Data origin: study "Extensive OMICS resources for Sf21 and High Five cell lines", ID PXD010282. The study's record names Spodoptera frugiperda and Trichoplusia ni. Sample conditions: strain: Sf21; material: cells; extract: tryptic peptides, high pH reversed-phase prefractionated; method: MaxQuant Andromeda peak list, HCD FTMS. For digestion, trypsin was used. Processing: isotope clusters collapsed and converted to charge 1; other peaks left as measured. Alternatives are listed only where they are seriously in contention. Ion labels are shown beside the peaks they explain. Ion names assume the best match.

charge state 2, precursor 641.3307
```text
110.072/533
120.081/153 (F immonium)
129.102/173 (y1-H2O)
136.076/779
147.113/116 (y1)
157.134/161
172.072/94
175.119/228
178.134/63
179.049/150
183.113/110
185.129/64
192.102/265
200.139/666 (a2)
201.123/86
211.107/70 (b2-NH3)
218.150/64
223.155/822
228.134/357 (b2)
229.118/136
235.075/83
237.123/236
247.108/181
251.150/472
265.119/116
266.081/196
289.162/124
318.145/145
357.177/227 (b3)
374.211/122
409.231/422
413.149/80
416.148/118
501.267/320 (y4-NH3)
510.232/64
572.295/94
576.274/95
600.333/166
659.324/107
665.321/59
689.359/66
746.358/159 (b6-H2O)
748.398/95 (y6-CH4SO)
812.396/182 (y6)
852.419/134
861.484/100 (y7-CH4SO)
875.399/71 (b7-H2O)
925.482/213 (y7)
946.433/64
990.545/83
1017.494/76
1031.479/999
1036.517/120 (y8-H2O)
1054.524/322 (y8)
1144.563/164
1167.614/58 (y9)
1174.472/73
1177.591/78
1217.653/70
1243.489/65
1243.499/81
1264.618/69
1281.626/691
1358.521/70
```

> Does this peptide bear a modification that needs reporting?
Yep: oxidation on M6.

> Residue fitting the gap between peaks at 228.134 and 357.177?
Subtraction gives 129.043, which matches the residue mass of glutamate (E) (129.043).

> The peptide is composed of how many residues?
10 amino acid residues.

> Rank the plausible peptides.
{"NLELFM(ox)ENKK": "99%"}

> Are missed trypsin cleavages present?
No cut occurred after K9, so the count is 1.

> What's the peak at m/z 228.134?
The ion b2 accounts for m/z 228.134: the first 2 residues (NL), charge 1+.

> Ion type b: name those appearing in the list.
b2 and b3.

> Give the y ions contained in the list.
y1, y6, y7, y8 and y9.